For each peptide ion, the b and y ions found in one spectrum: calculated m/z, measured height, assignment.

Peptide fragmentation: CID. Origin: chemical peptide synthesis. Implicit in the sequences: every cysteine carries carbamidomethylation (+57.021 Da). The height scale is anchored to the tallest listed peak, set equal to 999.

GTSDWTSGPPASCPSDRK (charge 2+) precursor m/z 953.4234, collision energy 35
303.214 120 y2
418.241 16 y3
505.273 8 y4
547.215 30 b5
557.769 59 y10++
586.280 42 y11++
602.326 289 y5
629.796 109 y12++
648.262 29 b6
680.320 74 y13++
735.294 41 b7
762.356 157 y6
773.359 999 y14++
792.316 70 b8
830.873 171 y15++
849.388 232 y7
874.389 152 y16++
880.371 123 b17++
889.369 218 b9
920.425 99 y8
986.421 30 b10
1017.478 176 y9
1057.458 57 b11
1114.531 455 y10
1144.491 30 b12
1171.552 376 y11
1258.584 308 y12
1304.521 50 b13
1359.632 172 y13
1401.574 7 b14
1488.606 7 b15
1545.711 6 y14
1603.633 138 b16
1759.734 3 b17

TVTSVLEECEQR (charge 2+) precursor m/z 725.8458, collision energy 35
302.171 30 b3
303.178 90 y2
389.203 19 b4
432.220 120 y3
482.214 14 y7++
488.271 94 b5
531.748 15 y8++
575.264 25 y9++
592.251 319 y4
601.356 135 b6
625.788 503 y10++
675.322 6 y11++
721.293 46 y5
730.398 6 b7
850.336 623 y6
859.441 82 b8
963.420 999 y7
1019.471 62 b9
1062.488 87 y8
1148.514 72 b10
1149.521 131 y9
1250.568 139 y10
1276.573 109 b11

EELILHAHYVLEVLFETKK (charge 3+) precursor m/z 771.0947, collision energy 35
253.153 12 y4++
259.092 64 b2
275.208 14 y2
368.205 12 b6++
372.177 108 b3
376.255 129 y3
383.229 22 y6++
432.763 17 y7++
472.253 44 b8++
485.261 88 b4
497.284 22 y8++
505.298 133 y4
553.785 251 b9++
553.826 251 y9++
598.345 60 b5
603.319 318 b10++
603.361 318 y10++
652.366 408 y5
684.892 234 y11++
724.383 426 b12++
735.404 169 b6
753.422 748 y12++
765.451 275 y6
788.940 239 y13++
806.441 44 b7
830.459 146 b14++
857.470 872 y14++
864.519 270 y7
903.993 71 b15++
914.012 999 y15++
943.500 73 b8
968.514 88 b16++
970.554 420 y16++
993.562 298 y8
1019.038 133 b17++
1027.096 171 y17++
1083.086 92 b18++
1106.563 279 b9
1106.646 279 y9
1205.631 90 b10
1205.714 90 y10
1318.715 11 b11
1368.777 33 y11
1447.758 16 b12
1505.836 16 y12
1546.826 5 b13
1576.873 5 y13
1659.911 4 b14
1806.979 5 b15

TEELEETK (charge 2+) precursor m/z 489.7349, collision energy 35
147.113 7 y1
231.098 331 b2
248.160 72 y2
253.626 1 y4++
310.169 2 y5++
360.140 101 b3
374.690 3 y6++
377.203 50 y3
439.211 10 y7++
473.224 63 b4
506.246 135 y4
602.267 24 b5
619.330 227 y5
731.309 66 b6
748.372 999 y6
832.357 16 b7
877.415 30 y7

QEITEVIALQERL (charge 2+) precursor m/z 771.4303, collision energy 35
258.108 48 b2
288.203 75 y2
365.216 1 y6++
371.193 94 b3
417.246 200 y3
421.758 1 y7++
471.293 2 y8++
472.240 30 b4
535.814 5 y9++
545.304 843 y4
586.338 30 y10++
601.283 68 b5
642.880 33 y11++
658.388 607 y5
700.351 176 b6
705.883 871 b12++
707.401 32 y12++
729.425 999 y6
813.435 215 b7
842.509 666 y7
884.472 243 b8
941.578 307 y8
997.556 270 b9
1070.620 154 y9
1125.615 94 b10
1171.668 285 y10
1254.658 56 b11
1284.752 122 y11
1410.759 2 b12
1413.795 4 y12